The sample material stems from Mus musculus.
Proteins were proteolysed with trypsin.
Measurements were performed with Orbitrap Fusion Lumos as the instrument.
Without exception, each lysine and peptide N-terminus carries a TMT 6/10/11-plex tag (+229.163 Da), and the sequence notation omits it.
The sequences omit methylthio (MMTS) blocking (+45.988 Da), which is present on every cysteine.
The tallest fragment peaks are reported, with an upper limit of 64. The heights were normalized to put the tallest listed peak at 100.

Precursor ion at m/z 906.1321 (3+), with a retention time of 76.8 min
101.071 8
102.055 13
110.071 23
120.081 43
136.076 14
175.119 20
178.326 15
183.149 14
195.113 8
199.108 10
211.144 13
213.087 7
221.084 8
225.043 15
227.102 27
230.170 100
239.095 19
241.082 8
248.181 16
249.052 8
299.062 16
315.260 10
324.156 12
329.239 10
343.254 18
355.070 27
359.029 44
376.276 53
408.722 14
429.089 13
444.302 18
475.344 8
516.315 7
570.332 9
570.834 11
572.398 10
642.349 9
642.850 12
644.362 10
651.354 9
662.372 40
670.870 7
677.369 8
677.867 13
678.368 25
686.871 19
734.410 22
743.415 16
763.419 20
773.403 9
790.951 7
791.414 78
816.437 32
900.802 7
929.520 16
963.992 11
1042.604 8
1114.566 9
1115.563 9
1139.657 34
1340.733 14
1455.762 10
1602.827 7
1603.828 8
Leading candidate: LTW(+31.99)EPPEFDGGSPILHYVLER
Estimated confidence: 90%
Also possible: none in contention
Chemical formula: C123[13C]4H187N28[15N]O37 | Calculated mass: 2715.3747 Da | Precursor error: -0.1 ppm | Share of listed intensity explained: 61% | Bonds covered: 13 of 20 | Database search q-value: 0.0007 | Source protein: Titin (Ttn, A2ASS6) | Protein positions: 16287-16307 | Species: Mus musculus | Measured neutral mass: 2715.374 Da | Order not shown by the fragments: P5-E7, G10-S12, H16-Y17, V18-E20
Labelled peaks:
m/z 102.055: imm. E
m/z 110.071: imm. H
m/z 120.081: imm. F
m/z 136.076: imm. Y
m/z 175.119: y1
m/z 183.149: PI-CO internal
m/z 195.113: PP internal
m/z 199.108: EP-CO internal
m/z 211.144: PI internal
m/z 227.102: EP internal
m/z 230.170: tag ion
m/z 315.260: a1
m/z 324.156: EPP internal
m/z 343.254: b1
m/z 408.722: y6²⁺
m/z 444.302: b2
m/z 516.315: y4
m/z 570.332: y9²⁺
m/z 570.834: y9²⁺ M+1
m/z 644.362: b3-H2O
m/z 662.372: b3
m/z 670.870: y12²⁺
m/z 763.419: a4
m/z 773.403: b4-H2O
m/z 791.414: b4
m/z 816.437: y6
m/z 929.520: y7
m/z 1042.604: y8
m/z 1114.566: b7
m/z 1115.563: b7 M+1
m/z 1139.657: y9
m/z 1340.733: y12
m/z 1455.762: y13
m/z 1602.827: y14
m/z 1603.828: y14 M+1